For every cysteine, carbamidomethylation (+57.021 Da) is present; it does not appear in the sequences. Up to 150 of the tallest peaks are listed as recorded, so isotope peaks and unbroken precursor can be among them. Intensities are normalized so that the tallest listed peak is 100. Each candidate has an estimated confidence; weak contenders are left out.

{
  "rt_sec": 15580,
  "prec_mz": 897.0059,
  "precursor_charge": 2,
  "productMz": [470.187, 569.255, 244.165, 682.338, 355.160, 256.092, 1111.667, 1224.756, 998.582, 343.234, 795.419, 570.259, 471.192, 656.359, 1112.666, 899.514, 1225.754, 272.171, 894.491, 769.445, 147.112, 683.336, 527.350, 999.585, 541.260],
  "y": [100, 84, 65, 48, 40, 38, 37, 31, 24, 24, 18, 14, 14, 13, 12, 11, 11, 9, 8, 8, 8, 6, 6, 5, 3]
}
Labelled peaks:
| m/z | ion |
|---|---|
| 147.112 | y1 +K |
| 244.165 | y2 +P |
| 343.234 | y3 +V |
| 527.350 | y5 +AL |
| 899.514 | y9 |
| 998.582 | y10 +V |
| 1111.667 | y11 +I |
| 1224.756 | y12 +I |
| 256.092 | b3 +SN[-17.0265]A |
| 355.160 | b4 +V |
| 470.187 | b5 +D |
| 569.255 | b6 +V |
| 682.338 | b7 +I |
| 795.419 | b8 +I |
| 894.491 | b9 +V |
| 541.260 | a6 |
| 471.192 | b5 13C |
| 570.259 | b6 13C |
| 683.336 | b7 13C |
| 999.585 | y10 13C |
| 1112.666 | y11 13C |
| 1225.754 | y12 13C |
Suggested sequence: SN[-17.0265]AVDVIIVDSVAALVPK
Confidence: 70%

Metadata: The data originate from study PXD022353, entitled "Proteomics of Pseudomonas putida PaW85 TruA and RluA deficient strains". The sample is from Pseudomonas putida KT2440. Recorded for this sample: strain: PaW85 (KT2440 isogenic); material: whole cells; genotype: rluA deletion; medium: M9 glucose + casamino acids; time: mid-log phase. Digestion enzyme: trypsin. Spectra from LTQ Orbitrap XL.